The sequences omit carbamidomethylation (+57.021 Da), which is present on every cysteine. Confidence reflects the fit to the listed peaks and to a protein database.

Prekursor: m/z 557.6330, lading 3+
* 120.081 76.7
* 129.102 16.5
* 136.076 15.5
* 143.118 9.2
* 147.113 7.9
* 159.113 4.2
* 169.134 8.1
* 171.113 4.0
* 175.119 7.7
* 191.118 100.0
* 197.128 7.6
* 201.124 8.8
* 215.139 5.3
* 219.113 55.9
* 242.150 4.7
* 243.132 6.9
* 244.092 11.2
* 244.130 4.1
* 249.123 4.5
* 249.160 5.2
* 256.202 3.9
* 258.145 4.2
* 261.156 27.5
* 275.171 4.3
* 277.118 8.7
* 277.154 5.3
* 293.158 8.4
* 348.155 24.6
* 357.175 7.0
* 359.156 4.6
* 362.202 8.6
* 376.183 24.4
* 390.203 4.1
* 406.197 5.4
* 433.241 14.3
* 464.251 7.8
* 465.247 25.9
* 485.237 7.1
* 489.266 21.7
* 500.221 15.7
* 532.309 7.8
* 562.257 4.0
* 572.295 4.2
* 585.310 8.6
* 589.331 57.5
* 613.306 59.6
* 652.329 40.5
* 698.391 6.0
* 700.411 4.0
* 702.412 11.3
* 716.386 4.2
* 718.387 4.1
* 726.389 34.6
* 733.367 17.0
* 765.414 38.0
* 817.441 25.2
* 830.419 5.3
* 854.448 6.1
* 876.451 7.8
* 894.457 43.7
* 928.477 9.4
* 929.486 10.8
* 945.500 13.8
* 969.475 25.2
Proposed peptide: NRDNLLQDIGVASQK (99%)
Molecular formula: C69H119N23O25
Calculated monoisotopic mass: 1669.8747 Da
Precursor error: +1.4 ppm
Share of listed intensity explained: 35%
Backbone bonds with an ion: 11 of 14
Measured neutral mass: 1669.877 Da
Order not shown by the fragments: N1-N4
Peaks accounted for: 129.10 y1-18; 147.11 y1; 258.15 y2-17; 275.17 y2; 357.18 int(LQD); 362.20 y3; 433.24 y4; 464.25 y9-18(2+); 485.24 b8(2+); 500.22 b4; 532.31 y5; 585.31 a5; 589.33 y6; 613.31 b5; 698.39 a6; 702.41 y7; 726.39 b6; 817.44 y8; 854.45 b7; 928.48 y9-17; 929.49 y9-17 M+1; 945.50 y9; 969.48 b8

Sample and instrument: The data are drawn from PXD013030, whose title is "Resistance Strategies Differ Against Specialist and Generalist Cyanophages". Enzymatic digestion was performed using trypsin. Spectra were acquired by HCD fragmentation; the instrument was Q Exactive.